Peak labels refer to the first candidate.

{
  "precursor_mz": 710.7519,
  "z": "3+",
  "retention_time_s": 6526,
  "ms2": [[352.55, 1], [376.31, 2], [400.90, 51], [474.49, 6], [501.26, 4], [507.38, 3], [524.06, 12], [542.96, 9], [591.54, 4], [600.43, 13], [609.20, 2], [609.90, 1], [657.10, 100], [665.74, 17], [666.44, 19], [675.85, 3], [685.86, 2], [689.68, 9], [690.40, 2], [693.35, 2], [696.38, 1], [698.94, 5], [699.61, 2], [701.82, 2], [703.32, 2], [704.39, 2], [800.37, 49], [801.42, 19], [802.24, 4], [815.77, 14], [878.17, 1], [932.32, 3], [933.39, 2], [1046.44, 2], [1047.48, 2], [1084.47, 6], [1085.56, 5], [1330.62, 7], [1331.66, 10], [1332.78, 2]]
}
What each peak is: 507.38 is y2 | 703.32 is y4 | 800.37 is y5 | 400.90 is y5^2 | 932.32 is b6 | 609.20 is b9^2 | 1330.62 is b10 | 665.74 is b10^2 | 1084.47 is y8-NH3 | 657.10 is b10-H2O^2 | 801.42 is y5+i | 933.39 is b6+i | 1085.56 is y8-NH3+i
Possible identities:
1) (tmt)-LQGYQLPSTLPPVMK(tmt) 90%
Modified residues: a TMT 6/10/11-plex tag on the N-terminus and a TMT 6/10/11-plex tag on K15; Monoisotopic mass: 2129.2324 Da; Matched intensity: 66%; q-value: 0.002; Source protein: Intersectin-1 (Itsn1, Q9Z0R4); Position in protein: 89-103; Organism: Mus musculus; Neutral mass: 2129.234 Da; Residues whose order the peaks leave open: L1-L6, P7-T9, P12-V13, M14-K15

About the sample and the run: Organism: Mus musculus. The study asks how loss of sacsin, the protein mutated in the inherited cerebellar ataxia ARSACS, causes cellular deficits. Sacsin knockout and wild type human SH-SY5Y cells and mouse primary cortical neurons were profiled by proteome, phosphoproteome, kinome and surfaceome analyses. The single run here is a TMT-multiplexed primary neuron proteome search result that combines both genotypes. Digestion: trypsin. Fragmentation mode: CID. Fragment tolerance: 0.5 m/z.